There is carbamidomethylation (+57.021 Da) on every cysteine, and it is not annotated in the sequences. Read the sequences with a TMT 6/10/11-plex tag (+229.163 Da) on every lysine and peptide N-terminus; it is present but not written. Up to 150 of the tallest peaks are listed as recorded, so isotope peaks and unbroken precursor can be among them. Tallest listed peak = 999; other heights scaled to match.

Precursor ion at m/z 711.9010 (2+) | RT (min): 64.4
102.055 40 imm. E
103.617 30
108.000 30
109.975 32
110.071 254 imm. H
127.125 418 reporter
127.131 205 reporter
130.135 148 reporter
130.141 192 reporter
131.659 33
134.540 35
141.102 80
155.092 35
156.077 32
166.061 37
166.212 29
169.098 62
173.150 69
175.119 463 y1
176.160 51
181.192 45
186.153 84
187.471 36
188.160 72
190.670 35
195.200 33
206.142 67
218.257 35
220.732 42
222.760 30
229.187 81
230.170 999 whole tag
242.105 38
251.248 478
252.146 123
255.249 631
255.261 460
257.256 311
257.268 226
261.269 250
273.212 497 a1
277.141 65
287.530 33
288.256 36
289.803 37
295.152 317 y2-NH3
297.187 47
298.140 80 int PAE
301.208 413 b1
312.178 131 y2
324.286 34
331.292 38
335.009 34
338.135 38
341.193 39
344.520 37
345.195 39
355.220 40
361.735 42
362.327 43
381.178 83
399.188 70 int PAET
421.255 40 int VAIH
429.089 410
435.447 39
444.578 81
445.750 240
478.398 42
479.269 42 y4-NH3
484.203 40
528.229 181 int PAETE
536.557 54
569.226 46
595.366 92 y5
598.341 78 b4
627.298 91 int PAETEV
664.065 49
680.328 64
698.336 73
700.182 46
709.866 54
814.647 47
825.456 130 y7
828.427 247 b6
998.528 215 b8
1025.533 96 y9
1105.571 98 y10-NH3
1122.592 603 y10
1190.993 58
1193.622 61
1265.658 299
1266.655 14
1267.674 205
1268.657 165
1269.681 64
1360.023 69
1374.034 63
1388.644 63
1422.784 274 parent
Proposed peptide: APAETEVAIHR (very high, 99%)
Modifications: only the fixed ones; Precursor error: +3.1 ppm; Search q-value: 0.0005; Measured neutral mass: 1421.787 Da

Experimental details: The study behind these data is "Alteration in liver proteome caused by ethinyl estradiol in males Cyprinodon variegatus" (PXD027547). Organism of origin: Cyprinodon variegatus. Sample details: run type: fraction series; material: liver; sex: male; TMT mix: 5 ethinyl estradiol 100 ng/L pools and 5 solvent control (DMSO) pools; time: 7 days exposure. Protease for the digest: trypsin. Instrument | LTQ Orbitrap Elite.